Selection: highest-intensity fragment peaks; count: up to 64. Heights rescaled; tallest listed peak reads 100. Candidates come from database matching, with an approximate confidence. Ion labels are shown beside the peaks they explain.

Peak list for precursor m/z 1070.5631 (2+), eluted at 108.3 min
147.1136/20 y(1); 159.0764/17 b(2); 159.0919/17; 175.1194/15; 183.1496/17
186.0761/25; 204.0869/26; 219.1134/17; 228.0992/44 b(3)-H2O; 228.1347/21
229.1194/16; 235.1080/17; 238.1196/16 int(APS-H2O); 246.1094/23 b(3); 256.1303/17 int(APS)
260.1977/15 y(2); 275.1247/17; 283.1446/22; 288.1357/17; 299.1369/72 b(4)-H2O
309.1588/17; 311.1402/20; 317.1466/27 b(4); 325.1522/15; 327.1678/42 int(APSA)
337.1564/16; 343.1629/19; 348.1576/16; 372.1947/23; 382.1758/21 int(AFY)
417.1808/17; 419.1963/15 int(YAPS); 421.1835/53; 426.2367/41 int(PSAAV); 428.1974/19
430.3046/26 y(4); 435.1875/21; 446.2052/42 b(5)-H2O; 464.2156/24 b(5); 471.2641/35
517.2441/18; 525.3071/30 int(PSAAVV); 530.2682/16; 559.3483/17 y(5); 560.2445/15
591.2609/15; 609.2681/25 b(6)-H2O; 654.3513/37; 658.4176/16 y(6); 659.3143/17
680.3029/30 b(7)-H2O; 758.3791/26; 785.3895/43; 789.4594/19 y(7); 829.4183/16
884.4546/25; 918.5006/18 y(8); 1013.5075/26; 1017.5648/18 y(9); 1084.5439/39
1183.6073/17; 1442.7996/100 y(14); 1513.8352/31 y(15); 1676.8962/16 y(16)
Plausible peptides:
  TGSAFYAPSAAVVEMVEAVLK | 99%
Error: +9.1 ppm; Matched intensity: 49%; Bond coverage: 14 of 20; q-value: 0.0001; Protein: Malate dehydrogenase (mdh, A0A2C9CJS7); Protein positions: 223-243; Order taken from the database: T1-G2, P8-V12, A18-V19

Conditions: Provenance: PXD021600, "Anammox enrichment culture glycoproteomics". The study's record names Candidatus Kuenenia stuttgartensis and Candidatus Brocadia sapporoensis. Sample conditions: material: enrichment culture biomass. The proteins were cleaved with trypsin. Which instrument and fragmentation? Q Exactive and HCD.